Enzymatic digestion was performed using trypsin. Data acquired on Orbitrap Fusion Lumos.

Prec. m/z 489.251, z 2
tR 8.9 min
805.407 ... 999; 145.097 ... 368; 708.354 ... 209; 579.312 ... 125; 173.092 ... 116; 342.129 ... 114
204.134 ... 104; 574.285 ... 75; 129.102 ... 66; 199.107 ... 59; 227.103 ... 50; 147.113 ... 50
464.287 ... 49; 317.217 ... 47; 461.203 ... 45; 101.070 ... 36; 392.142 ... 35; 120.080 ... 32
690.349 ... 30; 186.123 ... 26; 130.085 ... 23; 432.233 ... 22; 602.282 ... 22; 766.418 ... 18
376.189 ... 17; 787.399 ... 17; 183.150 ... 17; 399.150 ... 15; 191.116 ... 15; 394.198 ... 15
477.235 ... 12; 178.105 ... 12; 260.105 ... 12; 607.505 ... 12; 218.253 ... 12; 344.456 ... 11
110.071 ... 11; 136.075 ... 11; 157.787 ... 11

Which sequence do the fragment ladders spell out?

Precursor m/z = 489.251, charge = 2+, neutral mass = 976.487 Da.

With water plus a proton (19.018) as the starting point, the y ladder from the C-terminus reads:
y1 147.113: +128.095 = K
y2 204.134: +57.021 = G
y3 317.217: +113.083 = L/I
y4 464.287: +147.070 = F
y5 579.312: +115.025 = D
y6 708.354: +129.042 = E
y7 805.407: +97.053 = P
Delta (MH+ - last y): 172.09 = a gap, perhaps A + T

These steps get as far as [gap 172.09]PEDFLGK, leaving the gaps open. Any L could be I.

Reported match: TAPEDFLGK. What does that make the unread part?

172.09 = TA (calculated 172.085)
Whole peptide: calculated 976.487 Da, measured 976.487.

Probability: 0.99
Interpreted peaks:
y7+	805.41
a2+	145.10
y6+	708.35
y5+	579.31
b2+	173.09
int PED	342.13
y2+	204.13
y1-H2O+	129.10
int PE-CO	199.11
int PE	227.10
y1+	147.11
y4+	464.29
y3+	317.22
int EDF	392.14
immonium F	120.08
y6-H2O+	690.35
y2-H2O+	186.12
y1-NH3+	130.09
int PEDFL	602.28
int DFL	376.19
y7-H2O+	787.40
y7-H2O++	394.20